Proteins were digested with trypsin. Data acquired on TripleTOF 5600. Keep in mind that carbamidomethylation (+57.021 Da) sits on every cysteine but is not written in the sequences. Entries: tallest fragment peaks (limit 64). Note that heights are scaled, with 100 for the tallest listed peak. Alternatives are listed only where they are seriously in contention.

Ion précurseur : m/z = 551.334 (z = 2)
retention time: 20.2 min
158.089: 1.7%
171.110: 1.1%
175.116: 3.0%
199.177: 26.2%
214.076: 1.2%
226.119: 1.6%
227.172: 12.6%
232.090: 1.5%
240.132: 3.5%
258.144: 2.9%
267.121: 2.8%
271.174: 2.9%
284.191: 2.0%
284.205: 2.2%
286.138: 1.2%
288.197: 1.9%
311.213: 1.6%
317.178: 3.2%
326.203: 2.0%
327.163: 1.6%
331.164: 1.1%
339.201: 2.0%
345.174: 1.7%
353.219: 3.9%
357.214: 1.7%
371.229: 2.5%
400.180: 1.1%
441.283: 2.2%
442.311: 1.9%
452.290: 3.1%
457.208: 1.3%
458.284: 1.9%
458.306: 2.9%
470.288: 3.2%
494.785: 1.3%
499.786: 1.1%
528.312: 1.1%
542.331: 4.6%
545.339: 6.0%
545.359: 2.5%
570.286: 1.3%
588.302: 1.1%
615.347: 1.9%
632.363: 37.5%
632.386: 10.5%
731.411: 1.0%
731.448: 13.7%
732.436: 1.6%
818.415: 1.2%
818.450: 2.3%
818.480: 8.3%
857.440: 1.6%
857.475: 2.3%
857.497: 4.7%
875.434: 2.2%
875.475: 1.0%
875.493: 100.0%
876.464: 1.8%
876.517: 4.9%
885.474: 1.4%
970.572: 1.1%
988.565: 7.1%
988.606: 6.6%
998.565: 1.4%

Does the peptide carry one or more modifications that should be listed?
None.

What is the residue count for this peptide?
Residues: 11.

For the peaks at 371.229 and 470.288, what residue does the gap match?
A gap of 99.059 fits valine (V), residue mass 99.068.

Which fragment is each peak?
175.12 y1+ | 288.20 y2+ | 458.31 y4+ | 545.34 y5+ | 632.36 y6+ | 731.45 y7+ | 818.48 y8+ | 875.49 y9+ | 988.57 y10+ | 494.79 y10++ | 227.17 b2+ | 284.19 b3+ | 371.23 b4+ | 470.29 b5+ | 158.09 y1-NH3+ | 271.17 y2-NH3+ | 441.28 y4-NH3+ | 528.31 y5-NH3+ | 615.35 y6-NH3+ | 357.21 y7-H2O++ | 857.48 y9-H2O+ | 970.57 y10-H2O+ | 353.22 b4-H2O+ | 452.29 b5-H2O+ | 199.18 a2+ | 542.33 p-H2O++ | 171.11 internal LG | 232.09 internal SSG | 345.17 internal SSGL

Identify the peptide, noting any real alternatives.
LLGSVSSGLLR
Assignment confidence: 0.99

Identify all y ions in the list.
y1, y2, y4, y5, y6, y7, y8, y9 and y10.

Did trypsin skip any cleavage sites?
None were missed.

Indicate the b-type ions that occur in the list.
b2, b3, b4 and b5.

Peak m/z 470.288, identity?
m/z 470.288, ion b5+, the first 5 residues (LLGSV), charge 1+.